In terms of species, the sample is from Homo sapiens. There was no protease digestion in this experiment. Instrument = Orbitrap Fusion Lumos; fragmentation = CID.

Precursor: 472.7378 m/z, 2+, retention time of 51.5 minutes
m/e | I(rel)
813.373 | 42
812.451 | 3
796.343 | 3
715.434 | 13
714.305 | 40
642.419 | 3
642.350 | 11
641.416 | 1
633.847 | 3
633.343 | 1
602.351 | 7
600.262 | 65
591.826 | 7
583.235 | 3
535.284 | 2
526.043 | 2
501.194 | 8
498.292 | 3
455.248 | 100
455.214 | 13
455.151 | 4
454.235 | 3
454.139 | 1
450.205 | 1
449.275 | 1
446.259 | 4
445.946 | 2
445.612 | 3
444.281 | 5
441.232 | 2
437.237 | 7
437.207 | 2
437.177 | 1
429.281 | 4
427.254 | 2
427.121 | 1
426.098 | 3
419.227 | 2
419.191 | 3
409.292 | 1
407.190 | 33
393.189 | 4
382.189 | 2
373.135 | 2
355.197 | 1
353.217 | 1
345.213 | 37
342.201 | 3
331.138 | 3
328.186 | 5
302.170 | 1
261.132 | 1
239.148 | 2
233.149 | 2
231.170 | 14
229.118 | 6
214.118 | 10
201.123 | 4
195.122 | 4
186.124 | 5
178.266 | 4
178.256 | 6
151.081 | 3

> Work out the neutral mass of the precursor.
It comes to 943.461 Da, via (m/z − 1.00728) × 2.

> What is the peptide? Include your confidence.
DEQQVNVL [99%]

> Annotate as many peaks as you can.
VN-CO internal (186.12), VN internal (214.12), y2 (231.17), y3-NH3 (328.19), y3 (345.21), b3 (373.14), y4-NH3 (427.25), y4 (444.28), b4 (501.19), b5-NH3 (583.24), b5 (600.26), b6 (714.31), b7-NH3 (796.34), b7 (813.37)

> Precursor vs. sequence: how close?
The expected m/z is 472.7378, making the error 0.0 ppm.

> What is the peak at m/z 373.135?
m/z 373.135 = b3; the first 3 residues (DEQ), charge 1+.

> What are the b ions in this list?
b3, b4, b5, b6 and b7.